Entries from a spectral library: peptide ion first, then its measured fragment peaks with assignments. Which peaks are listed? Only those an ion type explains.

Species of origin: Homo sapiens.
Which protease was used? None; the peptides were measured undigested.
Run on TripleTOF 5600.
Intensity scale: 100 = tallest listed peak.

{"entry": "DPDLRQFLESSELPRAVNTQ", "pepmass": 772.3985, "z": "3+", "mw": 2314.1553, "mass": [130.050, 147.077, 248.120, 328.115, 768.392, 785.432, 844.443, 872.436, 898.515, 957.518, 985.513, 985.523, 1027.551, 1114.550, 1114.565, 1201.591, 1201.624, 1330.668, 1399.682, 1417.679, 1954.002, 2068.044], "i": [19, 25, 11, 12, 14, 100, 12, 22, 17, 13, 22, 19, 11, 12, 31, 23, 11, 11, 11, 23, 10, 31], "assignment": ["y1-NH3", "y1", "y2", "b3", "y7-NH3", "y7", "a7", "b7", "y8", "a8", "b8", "y17-H2O++", "y9", "b9", "y10", "b10", "y11", "y12", "b12-H2O", "b12", "b17", "b18"]}
Assignment confidence: 0.99

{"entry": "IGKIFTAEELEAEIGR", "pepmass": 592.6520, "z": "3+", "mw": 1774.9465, "mass": [102.055, 186.123, 232.144, 345.228, 474.265, 545.308, 551.809, 559.349, 616.332, 656.341, 660.412, 674.328, 674.348, 731.444, 787.428, 842.479, 860.495, 898.464, 916.470, 989.539, 1045.522, 1102.612], "i": [15, 8, 11, 26, 37, 100, 8, 8, 12, 15, 17, 69, 89, 16, 38, 10, 18, 13, 15, 61, 17, 11], "assignment": ["immonium E", "int. GK", "y2", "y3", "y4", "y5", "b10++", "b5", "b11++", "y6-H2O", "b6", "y12-NH3++", "y6", "b7", "y7", "b8-H2O", "b8", "y8-H2O", "y8", "b9", "y9", "b10"]}
Assignment confidence: 0.99

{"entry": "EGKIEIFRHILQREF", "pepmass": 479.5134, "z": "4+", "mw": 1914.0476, "mass": [110.071, 120.081, 129.113, 410.239, 475.019, 475.272, 539.283, 546.806, 549.810, 562.276, 579.293, 692.379, 805.463, 1092.626, 1205.693, 1245.677, 1358.783, 1487.807, 1600.903], "i": [16, 26, 12, 10, 100, 48, 21, 20, 9, 9, 42, 32, 13, 19, 21, 15, 16, 14, 9], "assignment": ["immonium H", "immonium F", "immonium R", "b4-H2O", "precursor-H2O++++", "precursor-NH3++++", "b5-H2O", "b9-H2O++", "y8++", "y4-NH3", "y4", "y5", "y6", "b9-H2O", "b10-H2O", "y9", "y10", "y11", "y12"]}
Assignment confidence: 0.90

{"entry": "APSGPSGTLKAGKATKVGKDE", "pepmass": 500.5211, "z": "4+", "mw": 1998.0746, "mass": [129.105, 141.106, 157.100, 169.101, 263.092, 385.254, 448.208, 496.271, 547.277, 581.992, 610.993, 643.356, 675.370, 776.413, 776.439, 795.469, 847.452, 964.523, 1032.570, 1103.577, 1231.687, 1344.776, 1502.856, 1571.873, 1589.886, 1686.924, 1830.998, 1928.001, 1999.076], "i": [30, 16, 7, 13, 4, 3, 11, 4, 12, 9, 16, 5, 6, 4, 3, 3, 4, 4, 4, 4, 6, 4, 6, 4, 11, 20, 41, 56, 100], "assignment": ["int. VG-CO", "a2", "int. VG", "b2", "y2", "int. KAGK", "y4", "precursor-NH3++++", "y5", "y18+++", "y19+++", "y20+++", "y6", "y7", "b17++", "y16++", "y8", "y20++", "y10", "y11", "y12", "y13", "y15", "y16-H2O", "y16", "y17", "y19", "y20", "precursor"]}
Assignment confidence: 0.99

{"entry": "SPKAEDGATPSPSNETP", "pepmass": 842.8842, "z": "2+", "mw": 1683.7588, "mass": [116.074, 217.122, 244.093, 299.137, 369.182, 529.226, 612.259, 628.287, 644.303, 685.320, 713.306, 756.354, 828.377, 839.382, 857.397, 929.415, 1023.479, 1041.475, 1225.532, 1468.606, 1551.693, 1569.662, 1684.753], "i": [22, 23, 18, 20, 16, 32, 26, 28, 15, 16, 33, 35, 43, 31, 100, 11, 24, 39, 14, 14, 30, 49, 54], "assignment": ["y1", "y2", "int. DGA", "int. PSN", "int. PSPS", "y5-H2O", "int. PSPSNE", "b6", "y6", "b7", "y7-H2O", "b8", "y8", "b9-H2O", "b9", "y9", "b11-H2O", "b11", "b13", "b15", "b16-H2O", "b16", "precursor"]}
Assignment confidence: 0.99

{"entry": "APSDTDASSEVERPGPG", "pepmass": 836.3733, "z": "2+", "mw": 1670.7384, "mass": [129.112, 169.099, 327.167, 371.151, 483.271, 612.319, 711.373, 840.405, 927.452, 1014.482, 1085.518, 1200.550, 1301.608, 1671.762], "i": [23, 26, 21, 38, 33, 27, 21, 25, 30, 100, 39, 46, 30, 81], "assignment": ["immonium R", "b2", "y4", "b4", "y5", "y6", "y7", "y8", "y9", "y10", "y11", "y12", "y13", "precursor"]}
Assignment confidence: 0.99